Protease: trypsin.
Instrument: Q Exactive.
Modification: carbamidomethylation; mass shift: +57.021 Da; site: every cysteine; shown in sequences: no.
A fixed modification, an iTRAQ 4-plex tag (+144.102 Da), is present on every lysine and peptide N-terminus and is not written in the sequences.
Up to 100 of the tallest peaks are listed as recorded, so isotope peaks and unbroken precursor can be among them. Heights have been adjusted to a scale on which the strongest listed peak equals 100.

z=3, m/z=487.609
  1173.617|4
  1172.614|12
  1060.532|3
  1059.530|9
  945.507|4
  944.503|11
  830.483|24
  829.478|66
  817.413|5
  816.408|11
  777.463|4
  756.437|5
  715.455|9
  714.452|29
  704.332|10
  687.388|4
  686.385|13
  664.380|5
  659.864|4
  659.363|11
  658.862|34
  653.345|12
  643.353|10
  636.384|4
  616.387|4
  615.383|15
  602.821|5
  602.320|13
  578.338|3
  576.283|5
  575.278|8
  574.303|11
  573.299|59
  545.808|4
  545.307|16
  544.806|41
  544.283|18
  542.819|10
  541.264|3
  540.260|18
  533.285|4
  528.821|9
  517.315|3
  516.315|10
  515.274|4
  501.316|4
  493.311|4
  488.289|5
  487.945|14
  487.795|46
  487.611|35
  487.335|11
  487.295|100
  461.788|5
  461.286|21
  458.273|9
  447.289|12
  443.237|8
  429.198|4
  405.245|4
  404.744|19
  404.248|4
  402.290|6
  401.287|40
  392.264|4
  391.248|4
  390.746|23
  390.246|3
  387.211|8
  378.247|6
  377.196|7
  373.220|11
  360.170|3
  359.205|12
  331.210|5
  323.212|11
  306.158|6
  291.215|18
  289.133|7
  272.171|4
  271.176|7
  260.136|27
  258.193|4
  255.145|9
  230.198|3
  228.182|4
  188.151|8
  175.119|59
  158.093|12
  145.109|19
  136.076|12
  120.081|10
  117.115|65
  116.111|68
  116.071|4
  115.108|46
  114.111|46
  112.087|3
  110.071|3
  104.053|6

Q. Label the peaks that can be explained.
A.
175.119  y(1) +R
306.158  y(2) +M
377.196  y(3) +A
540.260  y(4) +Y
653.345  y(5) +L
816.408  y(6) +Y
544.806  y(7)²⁺ +K
602.320  y(8)²⁺ +D
258.193  b(1) +I
373.220  b(2) +D
323.212  b(3)²⁺ +K
404.744  b(4)²⁺ +Y
461.286  b(5)²⁺ +L
542.819  b(6)²⁺ +Y
578.338  b(7)²⁺ +A
158.093  y(1)-NH3
289.133  y(2)-NH3
360.170  y(3)-NH3
230.198  a(1)
487.611  parent³⁺
664.380  internal DKYL
104.053  imm M
112.087  imm R-NH3
136.076  imm Y
145.109  whole tag
114.111  tag reporter
115.108  tag reporter
116.111  tag reporter
117.115  tag reporter
405.245  b(4)²⁺ isotope
461.788  b(5)²⁺ isotope
487.945  parent³⁺ isotope
541.264  y(4) isotope
545.307  y(7)²⁺ isotope
545.808  y(7)²⁺ 2nd isotope
602.821  y(8)²⁺ isotope
817.413  y(6) isotope

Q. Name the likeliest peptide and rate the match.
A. IDKYLYAMR
Match probability: 0.99

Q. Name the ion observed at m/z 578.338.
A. The identity of the m/z 578.338 peak is b(7)²⁺: the first 7 residues (IDKYLYA), charge 2+.

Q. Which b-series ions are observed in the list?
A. b1, b2, b3, b4, b5, b6 and b7.

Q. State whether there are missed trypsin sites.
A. The number of missed sites is 1: after K3.